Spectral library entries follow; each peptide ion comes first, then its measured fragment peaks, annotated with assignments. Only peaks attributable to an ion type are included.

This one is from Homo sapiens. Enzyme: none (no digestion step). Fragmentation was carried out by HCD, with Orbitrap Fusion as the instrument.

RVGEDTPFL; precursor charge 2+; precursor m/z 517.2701
86.096;0.53 imm. L/I,
120.081;0.16 imm. F,
132.102;0.32 y1,
217.134;0.14 int. PF-CO,
245.129;0.09 int. PF,
279.171;0.06 y2,
369.183;0.11 b7-H2O^2,
376.224;0.34 y3,
378.189;0.21 b7^2,
442.242;0.08 b4,
451.722;0.12 b8^2,
508.266;0.11 precursor-H2O^2,
540.243;0.08 b5-NH3,
557.269;0.56 b5,
630.322;0.12 a6,
640.307;0.30 b6-H2O,
658.317;1.00 b6,
874.443;0.17 a8,
902.438;0.53 b8
Match probability: 99%

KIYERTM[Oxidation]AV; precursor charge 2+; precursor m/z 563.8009
84.081;1.00 imm. K-NH3,
86.097;0.05 imm. L/I,
101.108;0.07 a1,
136.077;0.04 imm. Y,
214.193;0.03 a2,
224.178;0.03 b2-H2O,
242.189;0.04 b2,
505.263;0.03 b8^2,
529.316;0.04 y5-CH4SO,
531.807;0.19 precursor-CH4SO^2,
555.295;0.06 precursor-NH3^2,
593.315;0.03 y5,
658.360;0.05 y6-CH4SO,
722.356;0.13 y6,
821.425;0.47 y7-CH4SO,
885.424;0.56 y7,
934.508;0.22 y8-CH4SO,
998.507;0.28 y8
Match probability: 99%

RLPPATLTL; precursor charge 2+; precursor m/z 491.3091
86.096;1.00 imm. L/I,
132.102;0.17 y1,
215.139;0.09 y2-H2O,
233.150;0.34 y2,
270.193;0.10 b2,
366.232;0.08 b7-H2O^2,
425.761;0.40 b8^2,
482.303;0.26 precursor-H2O^2,
535.335;0.13 b5,
618.372;0.22 b6-H2O,
636.382;0.32 b6,
721.471;0.18 a7,
749.466;0.44 b7
Match probability: 99%

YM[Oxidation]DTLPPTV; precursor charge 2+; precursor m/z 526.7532
86.096;0.82 imm. L/I,
118.086;0.16 y1,
136.075;0.55 imm. Y,
171.113;0.14 int. PT-CO,
199.108;0.12 int. PT,
219.134;0.19 y2,
296.161;0.15 int. PPT,
311.106;0.17 b2,
316.187;0.20 y3,
395.229;0.45 y4-H2O,
413.240;1.00 y4,
426.132;0.10 b3,
509.170;0.12 b4-H2O,
517.747;0.85 precursor-H2O^2,
612.270;0.12 a5,
622.254;0.24 b5-H2O,
640.265;0.75 b5,
737.317;0.11 b6
Match probability: 99%